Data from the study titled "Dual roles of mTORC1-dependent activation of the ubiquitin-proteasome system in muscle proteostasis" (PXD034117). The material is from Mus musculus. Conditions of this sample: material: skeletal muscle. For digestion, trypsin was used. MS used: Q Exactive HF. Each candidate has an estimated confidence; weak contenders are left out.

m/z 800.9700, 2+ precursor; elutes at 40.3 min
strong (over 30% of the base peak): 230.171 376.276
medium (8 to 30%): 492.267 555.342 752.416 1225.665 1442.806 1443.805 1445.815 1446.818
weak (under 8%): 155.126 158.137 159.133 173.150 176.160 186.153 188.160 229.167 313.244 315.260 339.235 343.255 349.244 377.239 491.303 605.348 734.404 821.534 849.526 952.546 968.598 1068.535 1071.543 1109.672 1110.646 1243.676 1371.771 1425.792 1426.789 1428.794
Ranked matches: {"[+229.1629]-FDK[+229.1629]FNDK[+229.1629]": "confident"}
Modifications: a TMT 6/10/11-plex tag on the N-terminus, a TMT 6/10/11-plex tag on K3 and a TMT 6/10/11-plex tag on K7
Theoretical neutral mass: 1599.9229 Da
Precursor mass error: +1.6 ppm
Cleavages seen: 6 of 6
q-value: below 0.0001
Source protein: AMP deaminase 1 (Ampd1, Q3V1D3)
Neutral mass: 1599.925 Da
Peak identities:
230.171 tag ion
349.244 a1
376.276 y1
377.239 b1
491.303 y2
492.267 b2
555.342 y5²⁺
605.348 y3
734.404 y4-H2O
752.416 y4
821.534 a3
849.526 b3
1109.672 y5
1110.646 b5
1225.665 b6